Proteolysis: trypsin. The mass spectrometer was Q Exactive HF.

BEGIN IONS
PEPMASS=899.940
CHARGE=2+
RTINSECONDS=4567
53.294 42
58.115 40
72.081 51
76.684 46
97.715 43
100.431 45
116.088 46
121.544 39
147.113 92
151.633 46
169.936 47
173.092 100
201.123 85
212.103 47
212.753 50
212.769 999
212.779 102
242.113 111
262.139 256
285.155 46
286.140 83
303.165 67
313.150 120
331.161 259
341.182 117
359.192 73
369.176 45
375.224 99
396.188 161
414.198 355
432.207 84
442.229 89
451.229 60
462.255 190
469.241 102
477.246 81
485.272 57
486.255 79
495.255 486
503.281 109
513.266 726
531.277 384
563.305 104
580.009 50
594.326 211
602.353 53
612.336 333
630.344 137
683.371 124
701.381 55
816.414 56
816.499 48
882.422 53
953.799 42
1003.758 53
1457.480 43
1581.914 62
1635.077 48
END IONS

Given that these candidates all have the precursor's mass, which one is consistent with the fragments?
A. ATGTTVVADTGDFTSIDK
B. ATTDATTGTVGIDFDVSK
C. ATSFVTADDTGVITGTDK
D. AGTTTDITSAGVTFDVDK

A, that is, ATGTTVVADTGDFTSIDK. Matched ions (b and y): 13 for A, 2 for B, 3 for C and 4 for D.

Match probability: 99%
Peak assignments: y1 (147.11); y2 (262.14); y3 (375.22); y4 (462.26); y5 (563.31); y8 (882.42); b2 (173.09); b4 (331.16); b5 (432.21); b6 (531.28); b7 (630.34); b8 (701.38); b9 (816.41); b3-18 (212.10); b4-18 (313.15); b5-18 (414.20); b6-18 (513.27); b7-18 (612.34); b8-18 (683.37); a4 (303.17); a6 (503.28); a7 (602.35); TV internal (201.12); VAD internal (286.14); GTTV internal (359.19); imm. V (72.08)